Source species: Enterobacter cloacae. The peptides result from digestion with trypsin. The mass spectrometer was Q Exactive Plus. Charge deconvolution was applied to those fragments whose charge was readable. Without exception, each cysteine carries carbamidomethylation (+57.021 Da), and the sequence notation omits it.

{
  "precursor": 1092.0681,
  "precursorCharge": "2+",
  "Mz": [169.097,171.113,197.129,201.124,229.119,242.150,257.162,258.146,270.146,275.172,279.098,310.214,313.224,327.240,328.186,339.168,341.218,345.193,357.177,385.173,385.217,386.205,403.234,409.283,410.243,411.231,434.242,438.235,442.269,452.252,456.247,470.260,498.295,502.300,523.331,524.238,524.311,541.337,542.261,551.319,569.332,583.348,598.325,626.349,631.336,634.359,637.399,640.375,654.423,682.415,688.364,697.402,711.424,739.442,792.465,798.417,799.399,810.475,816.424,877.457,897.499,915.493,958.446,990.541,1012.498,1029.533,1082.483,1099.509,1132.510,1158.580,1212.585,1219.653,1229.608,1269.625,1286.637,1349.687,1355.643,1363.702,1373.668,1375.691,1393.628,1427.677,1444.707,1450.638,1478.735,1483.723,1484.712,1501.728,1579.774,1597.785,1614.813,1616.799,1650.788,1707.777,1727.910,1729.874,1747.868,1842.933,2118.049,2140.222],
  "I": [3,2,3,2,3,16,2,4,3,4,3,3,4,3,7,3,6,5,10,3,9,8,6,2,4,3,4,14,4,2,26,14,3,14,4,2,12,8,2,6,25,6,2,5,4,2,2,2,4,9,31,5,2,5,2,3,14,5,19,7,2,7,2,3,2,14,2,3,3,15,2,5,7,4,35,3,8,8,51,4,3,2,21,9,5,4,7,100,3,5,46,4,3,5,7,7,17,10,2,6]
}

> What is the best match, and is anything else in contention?
AGLVDILGASGAENVQGEVQQK
How sure: 99%

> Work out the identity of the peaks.
y15 = 1501.728 | y13 = 1373.668 | y16 = 1614.813 | y12 = 1286.637 | y6 = 688.364 | b5 = 456.247 | b6 = 569.332 | y14 = 1444.707 | y7 = 816.424 | b3 = 242.150 | y10 = 1158.580 | y7-NH3 = 799.399 | y4 = 502.300 | y9 = 1029.533 | b5-H2O = 438.235 | y18 = 1842.933 | internal EVQ = 357.177 | b7 = 682.415 | y3-H2O = 385.217 | y3-NH3 = 386.205 | a6 = 541.337 | y15-NH3 = 1484.712 | y11 = 1229.608 | y8 = 915.493 | y17 = 1727.910 | internal LVD = 328.186 | y3 = 403.234 | b6-H2O = 551.319 | b4 = 341.218 | y16-NH3 = 1597.785 | b8 = 739.442 | b9 = 810.475 | y2-NH3 = 258.146 | a7 = 654.423 | y15-H2O = 1483.723 | a4 = 313.224 | y5 = 631.336 | y2 = 275.172 | y7-H2O = 798.417 | internal EVQ-H2O = 339.168 | internal DI = 229.119 | b9-H2O = 792.465 | y2-H2O = 257.162 | internal DI-CO = 201.124 | y14-NH3 = 1427.677 | internal GL = 171.113 | b10 = 897.499 | y11-NH3 = 1212.585

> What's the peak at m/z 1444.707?
The signal at m/z 1444.707 corresponds to y14, namely the last 14 residues (ASGAENVQGEVQQK), charge 1+.